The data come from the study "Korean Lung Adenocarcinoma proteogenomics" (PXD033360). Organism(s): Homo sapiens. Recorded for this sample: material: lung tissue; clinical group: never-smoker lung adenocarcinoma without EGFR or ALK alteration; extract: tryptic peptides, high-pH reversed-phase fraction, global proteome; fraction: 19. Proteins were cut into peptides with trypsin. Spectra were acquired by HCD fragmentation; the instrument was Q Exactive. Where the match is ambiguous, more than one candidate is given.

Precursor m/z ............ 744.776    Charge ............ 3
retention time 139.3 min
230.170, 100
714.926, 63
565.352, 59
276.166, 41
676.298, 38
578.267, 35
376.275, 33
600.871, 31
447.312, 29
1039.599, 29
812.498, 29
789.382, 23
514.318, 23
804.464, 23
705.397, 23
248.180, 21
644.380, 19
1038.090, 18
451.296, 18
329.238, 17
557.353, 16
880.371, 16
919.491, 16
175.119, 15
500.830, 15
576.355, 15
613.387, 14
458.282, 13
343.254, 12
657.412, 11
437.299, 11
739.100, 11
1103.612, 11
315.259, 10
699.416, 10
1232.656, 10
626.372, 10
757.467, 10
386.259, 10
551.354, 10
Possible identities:
1. [TMT6plex]-LSNK[TMT6plex]VEAIDVEEAK[TMT6plex] (0.99)
Modifications: a TMT 6/10/11-plex tag on the N-terminus, a TMT 6/10/11-plex tag on K4 and a TMT 6/10/11-plex tag on K14
Chemical formula: C90[13C]12H173N20[15N]3O31
Matched intensity: 53%
Backbone bonds with an ion: 11 of 13
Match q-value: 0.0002
Source protein: DNA replication licensing factor MCM4 (MCM4, P33991)
Position in protein: 749-762
Observed mass: 2231.306 Da
Explained peaks: 230.170 -> tag ion; 315.259 -> a1; 343.254 -> b1; 376.275 -> y1; 447.312 -> y2; 451.296 -> b4^2; 500.830 -> b5^2; 565.352 -> b6^2; 576.355 -> y3; 600.871 -> b7^2; 657.412 -> b8^2; 705.397 -> y4; 714.926 -> b9^2; 739.100 -> precursor-17^3; 804.464 -> y5; 919.491 -> y6; 1103.612 -> y8; 1232.656 -> y9